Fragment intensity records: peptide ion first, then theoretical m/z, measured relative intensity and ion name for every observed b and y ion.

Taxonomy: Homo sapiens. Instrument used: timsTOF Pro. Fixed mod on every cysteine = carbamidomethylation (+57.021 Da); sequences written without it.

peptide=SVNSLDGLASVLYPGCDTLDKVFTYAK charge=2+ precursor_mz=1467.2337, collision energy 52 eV
381.213 48.3 y3
482.261 100.0 y4
629.329 18.3 y5
786.399 78.3 b8
856.493 55.0 y7
1156.621 45.0 b12
1185.651 45.0 y10
1319.684 41.7 b13

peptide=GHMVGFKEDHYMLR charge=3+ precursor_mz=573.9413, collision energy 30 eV
195.088 81.9 b2
326.128 34.6 b3
360.187 48.8 y5²⁺
417.700 65.3 y6²⁺
419.243 66.9 y3
425.197 49.6 b4
443.716 100.0 b8²⁺
482.218 49.6 b5
501.229 42.5 b9²⁺
546.269 44.9 y8²⁺
582.307 48.8 y4
619.803 66.2 y9²⁺
629.286 31.5 b6
648.314 85.1 y10²⁺
697.848 23.6 y11²⁺
716.810 42.5 b12²⁺
719.366 40.9 y5
763.368 94.5 y12²⁺
834.393 52.7 y6
963.435 15.7 y7
1091.530 36.2 y8
1238.599 17.3 y9
1295.620 8.7 y10

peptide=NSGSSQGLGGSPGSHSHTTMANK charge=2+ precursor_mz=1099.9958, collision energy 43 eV
261.156 33.8 y2
332.193 63.5 y3
433.168 55.4 b5
463.233 100.0 y4
561.226 36.5 b6
564.281 14.9 y5
618.248 85.2 b7
665.329 85.2 y6
731.332 36.5 b8
845.375 39.2 b10
889.420 13.5 y8
932.407 44.6 b11
1026.479 14.9 y9
1113.511 63.5 y10
1267.585 13.5 y12
1354.617 13.5 y13
1468.660 54.1 y15

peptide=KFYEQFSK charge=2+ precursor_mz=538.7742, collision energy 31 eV
276.171 53.6 b2
381.213 76.3 y3
439.234 60.8 b3
509.272 90.7 y4
568.277 22.7 b4
638.314 100.0 y5
696.335 20.6 b5
801.378 86.6 y6
843.404 75.2 b6
930.436 45.4 b7
948.446 56.7 y7

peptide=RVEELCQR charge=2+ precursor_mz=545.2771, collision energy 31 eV
303.178 53.6 y2
385.219 26.2 b3
463.208 70.2 y3
514.262 56.0 b4
576.292 98.8 y4
627.346 29.8 b5
705.335 86.9 y5
787.377 100.0 b6
834.377 32.2 y6
915.435 29.8 b7
933.446 58.3 y7

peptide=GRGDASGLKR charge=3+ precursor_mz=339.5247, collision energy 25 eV
271.151 29.5 b3
303.214 7.7 y2
386.178 100.0 b4
416.298 19.7 y3
457.215 8.8 b5
473.319 26.0 y4
544.247 13.0 b6
560.352 22.1 y5
601.269 15.8 b7

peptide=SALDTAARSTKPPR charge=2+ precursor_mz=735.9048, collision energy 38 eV
272.172 79.4 y2
369.224 86.8 y3
488.235 61.8 b5
559.272 32.3 b6
598.367 63.2 y5
685.399 63.2 y6
786.410 38.2 b8
974.490 100.0 b10
1102.585 36.8 b11
1199.649 17.7 y11

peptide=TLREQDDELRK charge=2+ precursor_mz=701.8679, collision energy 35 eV
215.139 92.1 b2
371.240 89.9 b3
416.298 89.9 y3
500.283 25.9 b4
545.341 97.8 y4
628.341 29.2 b5
660.367 47.2 y5
743.368 46.1 b6
858.395 100.0 b7
987.438 42.7 b8

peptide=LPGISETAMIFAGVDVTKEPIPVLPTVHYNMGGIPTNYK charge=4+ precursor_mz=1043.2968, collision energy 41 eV
268.166 68.2 b3
310.176 77.6 y2
381.250 64.7 b4
425.227 63.5 y8²⁺
468.282 28.2 b5
597.324 34.1 b6
622.320 47.1 y5
697.830 100.0 y12²⁺
698.372 45.9 b7
769.409 11.8 b8
792.425 65.9 y7
846.414 49.4 y15²⁺
900.450 52.9 b9
902.956 37.6 y16²⁺
915.987 37.6 b18²⁺
980.487 56.5 y9
980.508 75.3 b19²⁺
1001.017 42.4 y18²⁺
1013.534 25.9 b10
1029.035 11.8 b20²⁺
1085.577 63.5 b21²⁺
1106.085 47.1 y20²⁺
1160.602 41.2 b11
1170.606 24.7 y21²⁺
1183.637 69.4 b23²⁺
1257.593 52.9 y11
1285.178 68.2 y23²⁺
1394.652 32.9 y12

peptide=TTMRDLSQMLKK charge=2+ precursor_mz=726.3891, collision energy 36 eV
275.208 100.0 y2
388.292 92.8 y3
490.244 17.4 b4
718.355 46.4 b6
734.423 75.3 y6
1064.486 56.5 b9
1177.570 40.6 b10
1305.665 15.9 b11